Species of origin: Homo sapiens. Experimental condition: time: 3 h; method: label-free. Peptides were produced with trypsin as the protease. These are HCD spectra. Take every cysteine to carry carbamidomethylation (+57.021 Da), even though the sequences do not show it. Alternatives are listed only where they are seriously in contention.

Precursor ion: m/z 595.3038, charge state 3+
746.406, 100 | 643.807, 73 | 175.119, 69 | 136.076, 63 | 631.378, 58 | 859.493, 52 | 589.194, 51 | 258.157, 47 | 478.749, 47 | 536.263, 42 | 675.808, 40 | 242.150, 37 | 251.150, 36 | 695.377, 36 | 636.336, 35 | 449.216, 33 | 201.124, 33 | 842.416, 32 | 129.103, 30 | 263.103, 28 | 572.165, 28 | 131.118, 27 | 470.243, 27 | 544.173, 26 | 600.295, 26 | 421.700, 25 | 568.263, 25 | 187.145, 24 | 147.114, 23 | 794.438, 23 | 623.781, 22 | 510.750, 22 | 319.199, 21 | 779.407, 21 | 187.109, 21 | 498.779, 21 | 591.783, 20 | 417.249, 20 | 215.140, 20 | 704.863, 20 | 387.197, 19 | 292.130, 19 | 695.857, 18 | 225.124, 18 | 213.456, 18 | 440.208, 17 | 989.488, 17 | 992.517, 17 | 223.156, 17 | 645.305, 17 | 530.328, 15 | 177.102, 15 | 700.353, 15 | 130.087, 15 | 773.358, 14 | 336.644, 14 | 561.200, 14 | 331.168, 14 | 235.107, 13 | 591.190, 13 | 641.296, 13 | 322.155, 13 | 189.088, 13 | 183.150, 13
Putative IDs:
  FDLHTSSHLDTLLER | very strong, 99%
Mods: none; Matched intensity: 29%; From protein: Serine/threonine-protein phosphatase 6 regulatory subunit 1 (PPP6R1, Q9UPN7); Protein positions: 5-19; Organism: Homo sapiens; Measured neutral mass: 1782.890 Da
Fragment matches:
| m/z | ion |
|---|---|
| 175.119 | y1 |
| 417.249 | y3 |
| 530.328 | y4 |
| 631.378 | y5 |
| 746.406 | y6 |
| 859.493 | y7 |
| 498.779 | y8²⁺ |
| 636.336 | y11²⁺ |
| 704.863 | y12²⁺ |
| 470.243 | y12³⁺ |
| 263.103 | b2 |
| 695.857 | y12-H2O²⁺ |
| 510.750 | b9-H2O²⁺ |
| 568.263 | b10-H2O²⁺ |
| 235.107 | a2 |